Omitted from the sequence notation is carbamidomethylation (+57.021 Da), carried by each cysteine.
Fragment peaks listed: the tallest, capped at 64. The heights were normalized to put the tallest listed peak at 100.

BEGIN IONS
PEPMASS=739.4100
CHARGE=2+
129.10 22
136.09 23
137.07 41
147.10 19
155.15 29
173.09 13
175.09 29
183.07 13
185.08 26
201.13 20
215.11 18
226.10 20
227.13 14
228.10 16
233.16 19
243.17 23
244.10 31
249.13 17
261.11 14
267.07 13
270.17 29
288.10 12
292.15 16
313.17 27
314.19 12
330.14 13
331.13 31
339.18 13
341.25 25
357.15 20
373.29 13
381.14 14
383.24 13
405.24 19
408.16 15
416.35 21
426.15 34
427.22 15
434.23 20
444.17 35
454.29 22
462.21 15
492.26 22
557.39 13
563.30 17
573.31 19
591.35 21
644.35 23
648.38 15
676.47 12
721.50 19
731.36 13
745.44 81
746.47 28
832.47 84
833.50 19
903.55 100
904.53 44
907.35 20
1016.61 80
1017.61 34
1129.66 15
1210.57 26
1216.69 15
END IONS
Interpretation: SSSSLLASPGHISVK[+8.0142]
Match probability: 99%
PTMs: a heavy SILAC label on K15; Molecular formula: C57[13C]6H108N16[15N]2O22; Calculated mass: 1476.8028 Da; Precursor error: +1.8 ppm; Share of listed intensity explained: 55%; Bond coverage: 12 of 14; Species: Homo sapiens; Measured neutral mass: 1476.805 Da
Assigned peaks:
m/z 137.07: y1-H2O
m/z 147.10: a2
m/z 155.15: y1
m/z 175.09: b2
m/z 244.10: b3-H2O
m/z 331.13: b4-H2O
m/z 341.25: y3
m/z 373.29: y7++
m/z 434.23: a5
m/z 444.17: b5-H2O
m/z 454.29: y4
m/z 462.21: b5
m/z 557.39: b6-H2O
m/z 591.35: y5
m/z 648.38: y6
m/z 745.44: y7
m/z 746.47: y7 iso1
m/z 832.47: y8
m/z 833.50: y8 iso1
m/z 903.55: y9
m/z 904.53: y9 iso1
m/z 1016.61: y10
m/z 1017.61: y10 iso1
m/z 1129.66: y11
m/z 1216.69: y12

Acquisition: Sample organism: Homo sapiens. Which instrument? Orbitrap Fusion. Expect fragment mass errors of up to 0.5 m/z.